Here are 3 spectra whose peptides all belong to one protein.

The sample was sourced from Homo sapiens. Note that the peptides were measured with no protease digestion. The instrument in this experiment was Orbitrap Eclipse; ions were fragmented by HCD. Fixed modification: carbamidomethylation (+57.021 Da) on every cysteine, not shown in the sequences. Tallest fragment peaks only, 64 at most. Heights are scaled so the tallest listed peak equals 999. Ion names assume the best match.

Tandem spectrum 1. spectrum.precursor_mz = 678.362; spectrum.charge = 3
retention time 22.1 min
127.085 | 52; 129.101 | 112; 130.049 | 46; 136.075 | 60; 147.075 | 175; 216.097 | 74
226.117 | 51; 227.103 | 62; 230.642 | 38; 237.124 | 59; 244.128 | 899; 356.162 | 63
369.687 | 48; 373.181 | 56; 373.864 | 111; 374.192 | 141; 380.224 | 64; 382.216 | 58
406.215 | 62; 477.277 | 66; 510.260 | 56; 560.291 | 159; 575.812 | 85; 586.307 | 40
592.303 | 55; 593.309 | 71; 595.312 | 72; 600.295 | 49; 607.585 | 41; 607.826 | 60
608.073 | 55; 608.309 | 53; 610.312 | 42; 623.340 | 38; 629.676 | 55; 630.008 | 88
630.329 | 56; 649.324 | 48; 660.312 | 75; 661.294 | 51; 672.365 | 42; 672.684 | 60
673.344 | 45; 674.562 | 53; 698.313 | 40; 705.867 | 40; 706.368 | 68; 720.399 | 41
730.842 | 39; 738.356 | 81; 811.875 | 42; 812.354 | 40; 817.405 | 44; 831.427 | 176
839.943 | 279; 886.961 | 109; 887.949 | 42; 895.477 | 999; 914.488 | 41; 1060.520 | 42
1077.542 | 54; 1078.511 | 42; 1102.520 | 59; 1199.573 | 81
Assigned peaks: b17++ 895.48, y2+ 244.13, b16++ 831.43, y1+ 147.08, b10++ 560.29, b17-NH3++ 886.96, b11-NH3+ 1199.57, b7+ 738.36, b13++ isotope 706.37, internal PPPGK 477.28, internal PPGK 380.22, y2-NH3+ 227.10, precursor-NH3+++ 672.68, b3+ 382.22, b6-H2O+ 592.30, y2-H2O+ 226.12, b11-NH3++ 600.30, b7++ 369.69, y1-NH3+ 130.05, b8-H2O+ 817.41, b6+ 610.31, precursor-H2O+++ 672.37, y9+ 914.49, y7+ 720.40, b13++ 705.87, y6+ 623.34
Peptide matches: {"RPQGGNQPQRPPPPPGKPQ": "very high"}

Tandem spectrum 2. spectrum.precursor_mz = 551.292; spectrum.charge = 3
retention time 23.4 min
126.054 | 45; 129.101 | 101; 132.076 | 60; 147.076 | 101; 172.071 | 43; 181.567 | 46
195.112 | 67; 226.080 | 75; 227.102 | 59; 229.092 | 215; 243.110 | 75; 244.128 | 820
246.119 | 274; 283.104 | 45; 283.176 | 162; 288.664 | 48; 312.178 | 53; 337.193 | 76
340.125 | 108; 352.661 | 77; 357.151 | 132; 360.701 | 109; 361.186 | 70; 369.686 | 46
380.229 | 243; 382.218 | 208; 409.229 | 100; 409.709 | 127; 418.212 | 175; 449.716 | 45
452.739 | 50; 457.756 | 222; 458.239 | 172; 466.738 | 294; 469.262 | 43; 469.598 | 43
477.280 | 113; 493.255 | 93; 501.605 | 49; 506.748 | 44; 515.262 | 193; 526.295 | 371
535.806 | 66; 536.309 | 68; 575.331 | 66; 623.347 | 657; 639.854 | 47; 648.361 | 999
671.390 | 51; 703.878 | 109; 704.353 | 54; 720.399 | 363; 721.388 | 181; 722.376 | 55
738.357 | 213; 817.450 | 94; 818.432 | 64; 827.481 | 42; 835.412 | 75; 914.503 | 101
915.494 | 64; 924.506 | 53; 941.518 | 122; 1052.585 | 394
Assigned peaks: y12++ 648.36, y2+ 244.13, y6+ 623.35, y5+ 526.30, y7+ 720.40, b9++ 466.74, internal PPGK 380.23, y9++ 457.76, b3+ 229.09, b7+ 738.36, internal PQR 382.22, b10++ 515.26, b8++ 418.21, internal PGK 283.18, b4+ 357.15, internal PPPGK 477.28, y13-NH3++ 703.88, y7++ 360.70, b4-NH3+ 340.13, y1+ 147.08, y9+ 914.50, y8++ 409.23, y8+ 817.45, internal NQ 243.11, b8+ 835.41, y10++ isotope 536.31, internal PP 195.11, y10++ 535.81, y2-NH3+ 227.10, y6++ 312.18, y12-NH3++ 639.85, b7++ 369.69, b10-NH3++ 506.75, internal GN 172.07
Peptide matches: {"GGNQPQRPPPPPGKPQ": "very high"}

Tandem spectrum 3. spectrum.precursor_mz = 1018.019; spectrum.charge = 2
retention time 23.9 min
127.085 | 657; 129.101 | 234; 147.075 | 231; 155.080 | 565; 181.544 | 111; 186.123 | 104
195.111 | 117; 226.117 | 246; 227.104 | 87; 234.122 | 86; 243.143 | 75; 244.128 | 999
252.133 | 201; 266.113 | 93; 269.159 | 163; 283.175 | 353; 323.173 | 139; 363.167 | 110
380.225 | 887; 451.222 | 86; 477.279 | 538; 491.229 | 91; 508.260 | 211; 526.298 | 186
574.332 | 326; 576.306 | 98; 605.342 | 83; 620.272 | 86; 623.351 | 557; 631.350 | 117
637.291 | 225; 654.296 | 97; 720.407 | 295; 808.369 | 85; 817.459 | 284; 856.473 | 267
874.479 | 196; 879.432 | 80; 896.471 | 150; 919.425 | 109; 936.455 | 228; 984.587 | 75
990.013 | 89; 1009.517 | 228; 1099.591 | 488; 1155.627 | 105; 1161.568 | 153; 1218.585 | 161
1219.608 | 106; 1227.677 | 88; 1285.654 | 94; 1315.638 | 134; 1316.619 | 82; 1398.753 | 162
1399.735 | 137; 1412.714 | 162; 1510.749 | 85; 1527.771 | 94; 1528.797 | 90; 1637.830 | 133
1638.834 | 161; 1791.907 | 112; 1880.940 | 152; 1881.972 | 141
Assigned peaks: y2+ 244.13, a2+ 127.09, b2+ 155.08, y6+ 623.35, internal PPPGK 477.28, y11+ 1099.59, internal PGK 283.18, internal PPPPGK 574.33, y7+ 720.41, y8+ 817.46, y2-H2O+ 226.12, y1+ 147.08, b9+ 936.46, precursor-NH3++ 1009.52, b6+ 637.29, b5+ 508.26, b3+ 252.13, y9+ 874.48, y5+ 526.30, b14+ 1412.71, y14+ 1398.75, y16-NH3+ 1638.83, b12+ 1218.59, b11+ 1161.57, y18+ 1880.94, b18++ 896.47, internal PPQ 323.17, b13+ 1315.64, y16-H2O+ 1637.83, internal PP 195.11, b18+ 1791.91, b4-NH3+ 363.17, b9-NH3+ 919.43, internal GK 186.12, y15+ 1527.77, b5-NH3+ 491.23, y12+ 1227.68, y2-NH3+ 227.10, b3-H2O+ 234.12, b6-NH3+ 620.27, b8+ 808.37, y15-NH3+ 1510.75, internal NK 243.14
Peptide matches: {"GPPQQEGNKPQGPPPPGKPQ": "very high"}

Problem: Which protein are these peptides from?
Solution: Basic salivary proline-rich protein 4 (PRB4, P10163).

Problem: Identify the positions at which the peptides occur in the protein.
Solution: RPQGGNQPQRPPPPPGKPQ (40-58), GGNQPQRPPPPPGKPQ (43-58), GPPQQEGNKPQGPPPPGKPQ (248-267).

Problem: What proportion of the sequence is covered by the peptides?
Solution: Of the 310 residues in the protein, the peptides cover 39, or 13%.